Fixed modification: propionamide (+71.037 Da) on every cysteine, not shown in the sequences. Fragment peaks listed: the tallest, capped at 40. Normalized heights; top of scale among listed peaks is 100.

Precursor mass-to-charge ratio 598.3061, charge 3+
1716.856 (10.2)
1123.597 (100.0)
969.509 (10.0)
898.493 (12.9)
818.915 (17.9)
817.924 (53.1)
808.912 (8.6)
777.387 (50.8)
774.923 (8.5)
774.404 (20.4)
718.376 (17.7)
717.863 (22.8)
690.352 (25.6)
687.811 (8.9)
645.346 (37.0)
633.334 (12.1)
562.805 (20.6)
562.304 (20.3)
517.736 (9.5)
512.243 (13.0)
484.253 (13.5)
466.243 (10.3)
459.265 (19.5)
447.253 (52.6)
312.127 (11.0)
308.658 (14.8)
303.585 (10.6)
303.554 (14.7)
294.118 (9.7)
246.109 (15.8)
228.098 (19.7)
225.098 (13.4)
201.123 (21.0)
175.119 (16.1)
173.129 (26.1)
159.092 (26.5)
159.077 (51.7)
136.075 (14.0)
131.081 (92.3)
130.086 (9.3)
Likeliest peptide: SASLSSHPGAGPVWNLGR
Confidence: 99%
Mods: none
Elemental formula: C78H121N25O24
Theoretical neutral mass: 1791.9016 Da
Precursor error: -2.9 ppm
Share of listed intensity explained: 63%
Bonds covered: 8 of 17
Source protein: Methylmalonyl-CoA epimerase, mitochondrial (MCEE, Q2KIZ3)
Location: 29-46
Peak identities: y1 at 175.119, y4 at 459.265, y5 at 645.346, y8 at 898.493, y11 at 1123.597, y11++ at 562.304, y14++ at 717.863, y15++ at 774.404, y16++ at 817.924, b2 at 159.077, b3 at 246.109, y16-H2O++ at 808.912, b3-H2O at 228.098, a2 at 131.081, SL-CO internal at 173.129, SL internal at 201.123, SH internal at 225.098, imm(W) at 159.092, y11++ iso1 at 562.805

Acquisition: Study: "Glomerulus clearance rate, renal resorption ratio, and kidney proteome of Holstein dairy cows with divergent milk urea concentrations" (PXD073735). In terms of species, the sample is from Bos taurus. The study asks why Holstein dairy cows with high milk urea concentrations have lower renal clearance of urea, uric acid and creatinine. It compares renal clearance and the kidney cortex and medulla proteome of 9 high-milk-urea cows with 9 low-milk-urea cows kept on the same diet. Sample conditions: strain: German Holstein; material: kidney cortex and medulla; medium: total mixed ration, 15% crude protein. For digestion, trypsin was used. These spectra were measured on Q Exactive HF.